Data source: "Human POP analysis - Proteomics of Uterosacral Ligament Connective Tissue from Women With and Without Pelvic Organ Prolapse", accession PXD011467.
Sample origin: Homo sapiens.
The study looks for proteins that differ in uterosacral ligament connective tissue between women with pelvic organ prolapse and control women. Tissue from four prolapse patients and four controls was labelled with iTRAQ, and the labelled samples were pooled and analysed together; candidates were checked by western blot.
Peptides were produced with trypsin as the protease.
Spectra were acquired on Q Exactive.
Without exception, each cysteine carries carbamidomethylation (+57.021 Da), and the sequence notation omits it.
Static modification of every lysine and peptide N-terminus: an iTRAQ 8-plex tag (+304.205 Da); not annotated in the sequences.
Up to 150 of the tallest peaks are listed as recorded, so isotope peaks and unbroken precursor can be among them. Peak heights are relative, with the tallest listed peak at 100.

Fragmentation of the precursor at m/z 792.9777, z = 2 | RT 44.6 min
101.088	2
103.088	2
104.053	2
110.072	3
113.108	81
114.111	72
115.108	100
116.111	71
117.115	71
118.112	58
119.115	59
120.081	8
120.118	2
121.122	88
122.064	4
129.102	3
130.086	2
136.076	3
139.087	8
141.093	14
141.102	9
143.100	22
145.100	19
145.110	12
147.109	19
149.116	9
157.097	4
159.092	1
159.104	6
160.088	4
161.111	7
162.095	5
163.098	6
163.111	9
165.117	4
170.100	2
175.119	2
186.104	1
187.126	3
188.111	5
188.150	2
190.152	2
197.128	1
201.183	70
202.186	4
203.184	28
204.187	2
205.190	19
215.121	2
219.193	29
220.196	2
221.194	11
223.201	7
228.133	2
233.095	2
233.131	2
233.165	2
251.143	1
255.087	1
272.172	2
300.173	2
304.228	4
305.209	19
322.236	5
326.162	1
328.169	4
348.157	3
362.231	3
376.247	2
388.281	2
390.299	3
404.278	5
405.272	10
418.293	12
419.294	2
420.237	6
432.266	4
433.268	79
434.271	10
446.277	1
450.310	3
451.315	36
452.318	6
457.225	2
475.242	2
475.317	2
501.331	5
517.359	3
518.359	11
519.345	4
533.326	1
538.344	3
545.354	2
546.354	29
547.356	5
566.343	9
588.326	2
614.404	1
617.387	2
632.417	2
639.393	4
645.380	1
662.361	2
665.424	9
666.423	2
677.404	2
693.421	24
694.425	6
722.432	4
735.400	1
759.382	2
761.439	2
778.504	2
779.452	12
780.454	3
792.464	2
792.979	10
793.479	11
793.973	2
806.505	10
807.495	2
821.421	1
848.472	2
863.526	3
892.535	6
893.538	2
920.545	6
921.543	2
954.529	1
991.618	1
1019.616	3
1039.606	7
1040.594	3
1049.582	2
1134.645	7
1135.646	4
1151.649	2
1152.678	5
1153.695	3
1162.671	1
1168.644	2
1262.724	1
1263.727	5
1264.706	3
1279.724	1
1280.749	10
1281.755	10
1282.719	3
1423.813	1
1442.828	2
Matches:
1. QIFLGGVDK, probability 99%
Modifications: only the fixed ones
Chemical formula: C59[13C]14H121N17[15N]2O19
Theoretical neutral mass: 1583.9497 Da
Mass error: -5.6 ppm
Explained intensity: 64%
Bond coverage: 8 of 8
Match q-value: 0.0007
Stretches of unproven order: none
Assigned peaks:
* 113.108 = tag reporter
* 114.111 = tag reporter
* 115.108 = tag reporter
* 116.111 = tag reporter
* 117.115 = tag reporter
* 118.112 = tag reporter
* 119.115 = tag reporter
* 120.118 = tag reporter
* 121.122 = tag reporter
* 228.133 = int. LGG
* 305.209 = whole tag
* 405.272 = a1
* 433.268 = b1
* 434.271 = b1 13C
* 451.315 = y1
* 452.318 = y1 13C
* 518.359 = a2
* 546.354 = b2
* 547.356 = b2 13C
* 566.343 = y2
* 665.424 = a3
* 666.423 = a3 13C
* 693.421 = b3
* 694.425 = b3 13C
* 722.432 = y4
* 761.439 = y5-H2O
* 778.504 = a4
* 779.452 = y5
* 780.454 = y5 13C
* 792.979 = precursor++
* 793.479 = precursor++ 13C
* 806.505 = b4
* 863.526 = b5
* 892.535 = y6
* 893.538 = y6 13C
* 920.545 = b6
* 921.543 = b6 13C
* 991.618 = a7
* 1019.616 = b7
* 1039.606 = y7
* 1134.645 = b8
* 1135.646 = b8 13C
* 1152.678 = y8